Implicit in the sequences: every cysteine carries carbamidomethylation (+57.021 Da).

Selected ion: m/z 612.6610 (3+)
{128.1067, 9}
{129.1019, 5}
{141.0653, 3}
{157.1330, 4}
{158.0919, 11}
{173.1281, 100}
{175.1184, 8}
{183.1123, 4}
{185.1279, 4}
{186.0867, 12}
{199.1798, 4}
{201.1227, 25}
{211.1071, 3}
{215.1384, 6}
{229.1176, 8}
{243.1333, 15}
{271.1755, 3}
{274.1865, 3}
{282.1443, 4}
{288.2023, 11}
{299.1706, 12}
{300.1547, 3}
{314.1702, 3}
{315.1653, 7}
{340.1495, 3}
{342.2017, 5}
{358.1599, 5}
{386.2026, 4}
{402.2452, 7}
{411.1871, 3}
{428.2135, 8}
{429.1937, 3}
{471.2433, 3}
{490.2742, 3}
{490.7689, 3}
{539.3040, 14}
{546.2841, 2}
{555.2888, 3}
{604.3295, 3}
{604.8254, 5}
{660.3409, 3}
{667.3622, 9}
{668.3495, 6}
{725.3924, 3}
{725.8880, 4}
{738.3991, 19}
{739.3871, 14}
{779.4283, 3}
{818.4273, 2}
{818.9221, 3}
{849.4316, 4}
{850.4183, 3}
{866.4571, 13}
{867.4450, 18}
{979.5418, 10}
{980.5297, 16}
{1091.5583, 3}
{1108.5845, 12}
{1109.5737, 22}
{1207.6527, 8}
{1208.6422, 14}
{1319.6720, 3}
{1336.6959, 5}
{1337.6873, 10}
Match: TVNALEVELQAQ[+0.9840]HNLR - 60%; alternatively TVNALEVELQ[+0.9840]AQHNLR - 35%
The site of the modification is ambiguous.
Measured neutral mass: 1834.961 Da
Fragment assignments for the leading candidate:
- internal-AL-CO, 157.1330
- y1-NH3, 158.0919
- a2, 173.1281
- y1, 175.1184
- b2-H2O, 183.1123
- internal-AL, 185.1279
- internal-NA, 186.0867
- b2, 201.1227
- internal-EV-H2O, 211.1071
- internal-LE-CO, 215.1384
- internal-EV, 229.1176
- internal-LE, 243.1333
- y2-NH3, 271.1755
- y2, 288.2023
- internal-NAL, 299.1706
- internal-ALE, 314.1702
- b3, 315.1653
- internal-EVE-H2O, 340.1495
- internal-LEV, 342.2017
- internal-EVE, 358.1599
- b4, 386.2026
- y3, 402.2452
- internal-NALE, 428.2135
- internal-LEVE, 471.2433
- y8^2, 490.7689
- y4, 539.3040
- y9-H2O^2, 546.2841
- y9^2, 555.2888
- y10^2, 604.8254
- y11-H2O^2, 660.3409
- y5, 668.3495
- y12^2, 725.8880
- y6, 739.3871
- y14^2, 818.4273
- y14^2 M+1, 818.9221
- y7-NH3, 850.4183
- y7, 867.4450
- y8, 980.5297
- y9-H2O, 1091.5583
- y9, 1109.5737
- y10, 1208.6422
- y11-H2O, 1319.6720
- y11, 1337.6873

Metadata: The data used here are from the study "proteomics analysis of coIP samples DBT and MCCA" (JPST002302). The sample analysed here came from Mus musculus. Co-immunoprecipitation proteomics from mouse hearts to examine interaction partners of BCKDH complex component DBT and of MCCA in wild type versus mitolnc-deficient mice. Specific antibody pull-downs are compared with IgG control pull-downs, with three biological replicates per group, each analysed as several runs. Sample details: treatment: anti-MCCA antibody pull-down. For digestion, trypsin was used. The instrument in this experiment was Q Exactive; ions were fragmented by HCD.